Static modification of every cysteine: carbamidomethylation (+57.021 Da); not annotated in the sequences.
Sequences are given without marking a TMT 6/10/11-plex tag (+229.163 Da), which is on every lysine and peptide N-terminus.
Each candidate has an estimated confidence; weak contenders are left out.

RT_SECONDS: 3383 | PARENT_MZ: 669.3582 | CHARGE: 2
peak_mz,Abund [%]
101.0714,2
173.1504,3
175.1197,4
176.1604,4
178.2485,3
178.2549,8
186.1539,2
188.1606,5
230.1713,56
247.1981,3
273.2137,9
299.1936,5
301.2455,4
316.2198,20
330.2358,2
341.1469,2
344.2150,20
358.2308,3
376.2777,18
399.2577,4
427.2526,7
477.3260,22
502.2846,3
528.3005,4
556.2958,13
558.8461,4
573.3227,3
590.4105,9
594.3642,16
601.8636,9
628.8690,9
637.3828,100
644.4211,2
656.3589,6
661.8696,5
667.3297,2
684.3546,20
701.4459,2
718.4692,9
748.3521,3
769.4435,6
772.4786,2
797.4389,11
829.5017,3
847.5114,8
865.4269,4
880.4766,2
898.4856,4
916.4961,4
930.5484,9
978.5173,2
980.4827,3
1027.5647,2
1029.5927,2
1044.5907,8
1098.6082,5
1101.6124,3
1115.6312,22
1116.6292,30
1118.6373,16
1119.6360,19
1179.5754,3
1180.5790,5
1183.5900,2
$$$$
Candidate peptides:
1. QYSQELANR (tentative, 45%)
Interpreted peaks: 175.1197 [y1], 980.4827 [y8], 358.2308 [b1], 865.4269 [b5], 978.5173 [b6], 330.2358 [a1], 101.0714 [imm(Q)], 230.1713 [whole tag]

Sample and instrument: Sample origin: Desulfitobacterium hafniense DCB-2. Sample details: strain: DCB-2; material: cells; extract: OFF-Gel peptide fraction; fraction: 07. Proteolytic enzyme: trypsin. Spectra were recorded on Orbitrap Fusion Lumos using HCD fragmentation.